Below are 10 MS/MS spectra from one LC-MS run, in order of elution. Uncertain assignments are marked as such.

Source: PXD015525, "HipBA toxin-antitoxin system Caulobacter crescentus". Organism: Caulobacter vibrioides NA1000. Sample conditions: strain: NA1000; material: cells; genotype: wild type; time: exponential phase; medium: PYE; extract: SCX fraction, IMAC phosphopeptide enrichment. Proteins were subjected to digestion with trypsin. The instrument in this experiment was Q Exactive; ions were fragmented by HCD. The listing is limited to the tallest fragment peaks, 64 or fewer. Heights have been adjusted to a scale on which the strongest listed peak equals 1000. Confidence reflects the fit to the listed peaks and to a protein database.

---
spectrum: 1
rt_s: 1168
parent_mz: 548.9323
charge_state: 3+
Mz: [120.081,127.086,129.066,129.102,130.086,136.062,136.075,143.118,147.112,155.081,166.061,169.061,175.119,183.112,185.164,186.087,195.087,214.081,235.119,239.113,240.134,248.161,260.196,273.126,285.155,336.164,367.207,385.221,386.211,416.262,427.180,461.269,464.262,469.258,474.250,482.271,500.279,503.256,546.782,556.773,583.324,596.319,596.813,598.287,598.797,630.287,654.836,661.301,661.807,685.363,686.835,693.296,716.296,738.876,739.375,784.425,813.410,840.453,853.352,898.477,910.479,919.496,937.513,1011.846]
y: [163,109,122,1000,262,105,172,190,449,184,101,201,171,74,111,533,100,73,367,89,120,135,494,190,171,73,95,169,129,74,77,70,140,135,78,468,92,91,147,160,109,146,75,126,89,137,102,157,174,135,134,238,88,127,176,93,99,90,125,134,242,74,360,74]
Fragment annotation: y1-H2O at 129.10, y1-NH3 at 130.09, y1 at 147.11, y2 at 260.20, b2 at 273.13, b3 at 386.21, y9²⁺ at 556.77, y10²⁺ at 630.29, y11-CH4SO²⁺ at 654.84, y11²⁺ at 686.84, b11²⁺ at 693.30
Likeliest peptide: (fo)-MLLM(ox)HSNNREDIK (prob. 40%)

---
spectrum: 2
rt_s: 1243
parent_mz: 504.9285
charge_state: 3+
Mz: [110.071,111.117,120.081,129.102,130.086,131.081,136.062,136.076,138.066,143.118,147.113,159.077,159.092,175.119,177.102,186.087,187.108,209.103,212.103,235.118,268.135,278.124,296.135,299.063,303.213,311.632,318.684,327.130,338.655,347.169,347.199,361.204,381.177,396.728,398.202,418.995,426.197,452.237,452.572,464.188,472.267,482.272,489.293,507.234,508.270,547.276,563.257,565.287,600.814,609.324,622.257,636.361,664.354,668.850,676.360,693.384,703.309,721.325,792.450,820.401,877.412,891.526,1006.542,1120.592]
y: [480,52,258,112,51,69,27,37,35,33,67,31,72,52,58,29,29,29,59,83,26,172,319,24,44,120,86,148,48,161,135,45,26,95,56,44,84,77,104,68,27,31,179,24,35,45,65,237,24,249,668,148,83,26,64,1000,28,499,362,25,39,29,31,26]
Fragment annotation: imm(H) at 110.07, imm(F) at 120.08, y1-H2O at 129.10, y1-NH3 at 130.09, a2 at 131.08, y1 at 147.11, b2 at 159.08, imm(W) at 159.09, internal AH at 209.10, internal PN at 212.10, internal HP at 235.12, b3-H2O at 278.12, b3 at 296.14, y2 at 303.21, b6²⁺ at 311.63, y4²⁺ at 318.68, internal PND at 327.13, y5²⁺ at 347.20, y6²⁺ at 396.73, internal PNDV at 426.20, y11³⁺ at 452.24, y11³⁺ 13C at 452.57, internal HPND at 464.19, y3-NH3 at 472.27, y3 at 489.29, b5 at 507.23, internal GFWR at 547.28, y10-NH3²⁺ at 600.81, y10²⁺ at 609.32, b6 at 622.26, y4 at 636.36, y11-H2O²⁺ at 668.85, y5-NH3 at 676.36, y5 at 693.38, b7-H2O at 703.31, b7 at 721.33, y6 at 792.45, b8 at 820.40, b9 at 877.41, y7 at 891.53, y8 at 1006.54, y9 at 1120.59
Likeliest peptide: SAHPNDVVGFWRK (prob. 99%)
Intensity explained: 84%

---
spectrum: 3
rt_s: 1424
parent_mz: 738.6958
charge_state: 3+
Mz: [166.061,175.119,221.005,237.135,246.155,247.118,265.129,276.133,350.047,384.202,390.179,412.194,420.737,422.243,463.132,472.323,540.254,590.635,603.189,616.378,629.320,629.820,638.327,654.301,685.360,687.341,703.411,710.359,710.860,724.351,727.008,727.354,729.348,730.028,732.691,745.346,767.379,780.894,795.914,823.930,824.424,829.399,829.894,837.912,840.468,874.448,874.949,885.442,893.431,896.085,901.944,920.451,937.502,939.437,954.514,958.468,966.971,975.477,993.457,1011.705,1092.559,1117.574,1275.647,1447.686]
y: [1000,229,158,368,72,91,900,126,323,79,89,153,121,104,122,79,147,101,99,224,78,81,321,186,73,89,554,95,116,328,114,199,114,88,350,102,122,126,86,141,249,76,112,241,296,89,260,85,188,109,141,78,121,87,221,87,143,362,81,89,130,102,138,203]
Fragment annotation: b1 at 166.06, y1 at 175.12, a2 at 237.14, b2-H2O at 247.12, b2 at 265.13, internal FQ at 276.13, internal FQN at 390.18, b3 at 412.19, y8²⁺ at 420.74, y4 at 472.32, b4 at 540.25, y6 at 616.38, y12-H2O²⁺ at 629.32, y12-NH3²⁺ at 629.82, y12²⁺ at 638.33, b5 at 654.30, y7 at 703.41, y14²⁺ at 724.35, parent-H2O³⁺ at 732.69, b6 at 767.38, y15²⁺ at 780.89, y16-NH3²⁺ at 829.40, y16-NH3²⁺ 13C at 829.89, y16²⁺ at 837.91, y8 at 840.47, y17-NH3²⁺ at 893.43, y17²⁺ at 901.94, b8 at 939.44, y9 at 954.51, y18-NH3²⁺ at 966.97, y18²⁺ at 975.48, y10 at 1117.57, y12 at 1275.65, y14 at 1447.69
Likeliest peptide: (fo)-HVFQNLGDGTYNHSGSLAIR (prob. 90%)
Intensity explained: 69%

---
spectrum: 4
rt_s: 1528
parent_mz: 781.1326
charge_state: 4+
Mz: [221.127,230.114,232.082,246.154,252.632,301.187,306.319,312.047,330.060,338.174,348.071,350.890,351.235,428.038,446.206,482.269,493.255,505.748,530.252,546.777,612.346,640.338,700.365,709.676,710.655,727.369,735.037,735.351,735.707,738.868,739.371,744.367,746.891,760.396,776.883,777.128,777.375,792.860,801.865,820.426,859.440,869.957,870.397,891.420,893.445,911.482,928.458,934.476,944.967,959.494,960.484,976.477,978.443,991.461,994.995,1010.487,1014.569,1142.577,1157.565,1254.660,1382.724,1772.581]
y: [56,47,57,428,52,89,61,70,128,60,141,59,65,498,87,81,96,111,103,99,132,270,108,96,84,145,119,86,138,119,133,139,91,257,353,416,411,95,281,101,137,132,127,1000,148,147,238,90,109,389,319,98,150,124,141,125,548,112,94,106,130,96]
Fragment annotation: none made
Likeliest peptide: not identified

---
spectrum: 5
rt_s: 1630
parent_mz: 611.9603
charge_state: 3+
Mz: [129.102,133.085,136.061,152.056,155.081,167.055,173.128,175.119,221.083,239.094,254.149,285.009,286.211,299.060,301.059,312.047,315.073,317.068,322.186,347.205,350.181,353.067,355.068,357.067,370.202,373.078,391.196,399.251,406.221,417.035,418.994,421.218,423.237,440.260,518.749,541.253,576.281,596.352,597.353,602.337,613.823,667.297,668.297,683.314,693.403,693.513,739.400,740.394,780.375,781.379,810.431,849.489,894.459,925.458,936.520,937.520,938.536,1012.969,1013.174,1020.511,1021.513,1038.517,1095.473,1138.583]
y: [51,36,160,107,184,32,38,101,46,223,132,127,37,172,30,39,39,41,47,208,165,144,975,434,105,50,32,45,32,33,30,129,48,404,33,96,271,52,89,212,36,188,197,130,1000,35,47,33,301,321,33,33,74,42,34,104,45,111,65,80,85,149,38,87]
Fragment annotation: y1 at 175.12, a3 at 322.19, b3 at 350.18, y6²⁺ at 370.20, b4 at 421.22, y9-H2O²⁺ at 518.75, y14³⁺ at 541.25, y10²⁺ at 576.28, y5 at 602.34, b6 at 683.31, y6 at 739.40, b7 at 780.38, y7 at 810.43, y8 at 925.46, b10 at 1095.47
Likeliest peptide: (fo)-ALHAFDPEDAHGWAIR (prob. 75%)

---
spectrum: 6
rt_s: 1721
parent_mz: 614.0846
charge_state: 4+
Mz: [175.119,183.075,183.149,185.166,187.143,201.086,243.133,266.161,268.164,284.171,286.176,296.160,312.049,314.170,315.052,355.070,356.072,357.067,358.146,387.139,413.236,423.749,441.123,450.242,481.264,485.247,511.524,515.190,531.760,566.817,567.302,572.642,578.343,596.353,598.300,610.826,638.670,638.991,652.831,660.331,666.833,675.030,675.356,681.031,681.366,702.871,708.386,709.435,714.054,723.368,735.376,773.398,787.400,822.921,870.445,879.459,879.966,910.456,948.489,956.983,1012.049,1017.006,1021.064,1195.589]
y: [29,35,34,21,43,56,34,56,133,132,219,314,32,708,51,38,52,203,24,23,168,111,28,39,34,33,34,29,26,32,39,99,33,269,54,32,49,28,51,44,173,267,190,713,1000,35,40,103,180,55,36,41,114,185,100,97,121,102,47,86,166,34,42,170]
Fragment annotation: b2-H2O at 183.08, b2 at 201.09, y2-H2O at 266.16, y2 at 284.17, a3 at 286.18, b3-H2O at 296.16, b3 at 314.17, b4 at 413.24, y8²⁺ at 423.75, y9²⁺ at 481.26, y16³⁺ at 572.64, y6 at 596.35, y19³⁺ at 681.03, y19³⁺ 13C at 681.37, y7 at 709.44, y20³⁺ at 714.05
Likeliest peptide: (fo)-ATLVPLDLREADGLDHLGAAIHK (prob. 40%)

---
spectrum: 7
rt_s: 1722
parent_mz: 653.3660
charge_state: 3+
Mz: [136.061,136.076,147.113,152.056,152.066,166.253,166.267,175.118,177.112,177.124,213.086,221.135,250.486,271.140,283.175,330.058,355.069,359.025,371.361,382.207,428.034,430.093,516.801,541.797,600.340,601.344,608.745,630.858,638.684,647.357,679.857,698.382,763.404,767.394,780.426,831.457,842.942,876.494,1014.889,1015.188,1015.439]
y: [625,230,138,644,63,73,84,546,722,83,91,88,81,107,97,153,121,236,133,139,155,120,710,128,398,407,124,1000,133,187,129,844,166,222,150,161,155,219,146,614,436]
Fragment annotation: imm(Y) at 136.08, y1 at 175.12, b5-H2O²⁺ at 283.18, y7²⁺ at 382.21, y9²⁺ at 516.80, b9²⁺ at 541.80, y6 at 600.34, y11²⁺ at 630.86, parent-H2O³⁺ at 647.36, y12-NH3²⁺ at 679.86, b6 at 698.38, y7 at 763.40, y14²⁺ at 780.43, b15²⁺ at 842.94, y8 at 876.49
Likeliest peptide: (fo)-RITLADLDRIYPAASVR (prob. 70%) / RIT(fo)LADLDRIYPAASVR (prob. 5%)

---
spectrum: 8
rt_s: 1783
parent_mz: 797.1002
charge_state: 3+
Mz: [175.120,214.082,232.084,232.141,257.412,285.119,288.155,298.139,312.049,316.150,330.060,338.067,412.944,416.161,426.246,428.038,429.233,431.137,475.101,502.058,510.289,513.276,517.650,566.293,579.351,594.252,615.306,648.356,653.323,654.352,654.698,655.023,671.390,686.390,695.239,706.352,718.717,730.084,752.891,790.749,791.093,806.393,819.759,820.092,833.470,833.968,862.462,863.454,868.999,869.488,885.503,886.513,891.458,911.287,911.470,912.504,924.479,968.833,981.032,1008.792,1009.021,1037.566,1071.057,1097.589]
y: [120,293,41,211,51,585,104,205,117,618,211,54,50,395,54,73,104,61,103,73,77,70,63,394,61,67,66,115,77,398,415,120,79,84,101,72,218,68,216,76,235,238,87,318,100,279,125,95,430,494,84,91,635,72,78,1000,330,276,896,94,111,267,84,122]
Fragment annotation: y1 at 175.12, y2 at 232.14, a3 at 288.16, b3-H2O at 298.14, b3 at 316.15, b4 at 429.23, b5 at 566.29, b6 at 653.32, b7-H2O at 706.35, b14²⁺ at 752.89, parent-H2O³⁺ at 791.09, y16²⁺ at 833.47, y17²⁺ at 869.00, y9 at 885.50, y9 13C at 886.51, y18²⁺ at 912.50, y19²⁺ at 981.03, y20²⁺ at 1037.57, b21-NH3²⁺ at 1071.06, y11 at 1097.59
Likeliest peptide: (fo)-SSLLHSAGLLERPDAGLVALEGR (prob. 40%)

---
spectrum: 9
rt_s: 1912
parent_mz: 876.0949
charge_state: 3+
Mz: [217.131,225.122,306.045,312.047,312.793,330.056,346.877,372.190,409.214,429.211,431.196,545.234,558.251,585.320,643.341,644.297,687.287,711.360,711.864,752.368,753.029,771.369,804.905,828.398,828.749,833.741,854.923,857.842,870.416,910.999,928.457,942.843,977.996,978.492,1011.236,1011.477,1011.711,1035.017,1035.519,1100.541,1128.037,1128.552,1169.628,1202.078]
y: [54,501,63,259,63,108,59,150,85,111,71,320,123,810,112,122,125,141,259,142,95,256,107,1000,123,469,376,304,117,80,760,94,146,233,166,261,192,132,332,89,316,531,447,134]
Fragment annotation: b2 at 225.12, b3 at 372.19, y8²⁺ at 409.21, b4 at 429.21, internal PFGEN at 545.23, b5 at 558.25, y12²⁺ at 585.32, internal PFGENV at 644.30, y14²⁺ at 711.36, y21³⁺ at 752.37, b7 at 771.37, y23³⁺ at 833.74, y16²⁺ at 854.92, parent-NH3³⁺ at 870.42, y17²⁺ at 928.46, y18²⁺ at 978.00, y18²⁺ 13C at 978.49, y19²⁺ at 1035.02, y21²⁺ at 1128.04, y12 at 1169.63
Likeliest peptide: (fo)-VPFGENVFTWHDPAALVGGGESRR (prob. 40%)

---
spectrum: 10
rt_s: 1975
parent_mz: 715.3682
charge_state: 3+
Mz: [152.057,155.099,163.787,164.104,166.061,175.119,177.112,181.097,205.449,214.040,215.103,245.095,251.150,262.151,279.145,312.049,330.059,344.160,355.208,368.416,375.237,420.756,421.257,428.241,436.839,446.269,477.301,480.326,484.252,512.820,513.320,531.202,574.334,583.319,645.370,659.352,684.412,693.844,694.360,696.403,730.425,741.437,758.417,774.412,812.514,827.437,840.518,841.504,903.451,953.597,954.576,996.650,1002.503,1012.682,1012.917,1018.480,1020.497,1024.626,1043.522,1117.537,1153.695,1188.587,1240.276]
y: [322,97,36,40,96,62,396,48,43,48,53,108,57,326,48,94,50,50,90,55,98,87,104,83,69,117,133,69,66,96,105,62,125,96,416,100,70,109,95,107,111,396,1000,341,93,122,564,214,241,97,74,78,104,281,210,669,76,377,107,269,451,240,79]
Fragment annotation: internal VPM(ox) at 344.16, y3 at 355.21, b7²⁺ at 428.24, y4 at 484.25, y5 at 583.32, b5 at 659.35, y12²⁺ at 693.84, y6 at 696.40, a6 at 730.43, b6 at 758.42, y7 at 827.44, b8 at 1002.50, y9 at 1043.52, b10 at 1188.59
Likeliest peptide: (fo)-VFREVVPM(ox)VSEMIVEHAK (prob. 60%)